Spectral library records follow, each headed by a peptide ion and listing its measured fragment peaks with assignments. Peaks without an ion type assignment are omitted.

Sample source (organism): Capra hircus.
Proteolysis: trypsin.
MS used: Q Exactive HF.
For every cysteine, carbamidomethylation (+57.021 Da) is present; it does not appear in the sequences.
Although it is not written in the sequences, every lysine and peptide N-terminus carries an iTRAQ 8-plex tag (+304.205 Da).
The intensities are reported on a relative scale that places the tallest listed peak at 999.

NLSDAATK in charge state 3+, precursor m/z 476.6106
303.198/41 [y3-H2O^2]
305.210/103 [intact tag]
391.256/90 [a1]
419.252/999 [b1]
451.314/321 [y1]
504.341/99 [a2]
532.336/172 [b2]
552.360/201 [y2]
601.357/39 [b3-H2O]
605.391/46 [y3-H2O]
619.365/45 [b3]
623.394/45 [y3]
716.382/33 [b4-H2O]
734.397/307 [b4]
805.431/48 [b5]
Confidence: 0.99

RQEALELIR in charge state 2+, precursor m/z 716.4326
102.055/82 [immonium E]
112.087/103 [immonium R-NH3]
158.093/134 [y1-NH3]
175.119/959 [y1]
243.135/74 [int(LE)]
271.176/140 [y2-NH3]
305.210/69 [intact tag]
395.228/206 [b4^2]
401.288/238 [y3]
451.768/254 [b5^2]
461.310/101 [b1]
516.291/999 [b6^2]
572.341/84 [b2-NH3]
572.833/276 [b7^2]
690.415/70 [a3]
701.377/117 [b3-NH3]
707.918/795 [precursor-NH3^2]
714.454/169 [y6]
718.407/125 [b3]
772.428/165 [b4-NH3]
789.448/98 [b4]
843.495/115 [y7]
874.536/95 [a5]
885.504/132 [b5-NH3]
902.533/113 [b5]
954.535/101 [y8-NH3]
971.549/261 [y8]
1003.574/228 [a6]
1014.554/241 [b6-NH3]
1031.574/637 [b6]
1127.640/113 [b7-NH3]
1144.656/213 [b7]
1229.749/256 [a8]
1257.744/107 [b8]
Confidence: 0.99

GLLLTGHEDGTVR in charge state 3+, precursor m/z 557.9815
102.055/27 [immonium E]
110.071/999 [immonium H]
112.087/26 [immonium R-NH3]
158.092/60 [y1-NH3]
167.094/75 [int(GH-CO)]
175.119/233 [y1]
195.088/91 [int(GH)]
239.114/29 [int(HE-CO)]
257.162/36 [y2-NH3]
267.109/26 [int(HE)]
296.136/33 [int(TGH)]
362.230/342 [b1]
407.196/92 [y7^2]
432.257/331 [y4]
435.708/32 [y8^2]
447.319/211 [a2]
475.314/556 [b2]
547.282/146 [y5]
560.402/82 [a3]
588.399/455 [b3]
590.312/44 [y11-H2O^2]
658.314/49 [y6-H2O]
676.325/252 [y6]
701.482/65 [b4]
813.379/62 [y7]
859.547/49 [b6]
870.407/121 [y8]
971.456/120 [y9]
1084.541/44 [y10]
Confidence: 0.99

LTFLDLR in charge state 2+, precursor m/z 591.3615
158.093/130 [y1-NH3]
175.119/400 [y1]
271.177/133 [y2-NH3]
288.203/999 [y2]
390.296/50 [a1]
418.294/156 [b1]
501.333/52 [b2-H2O]
516.316/50 [y4]
519.340/70 [b2]
648.403/62 [b3-H2O]
663.375/46 [y5]
764.426/101 [y6]
894.526/102 [b5]
Confidence: 0.95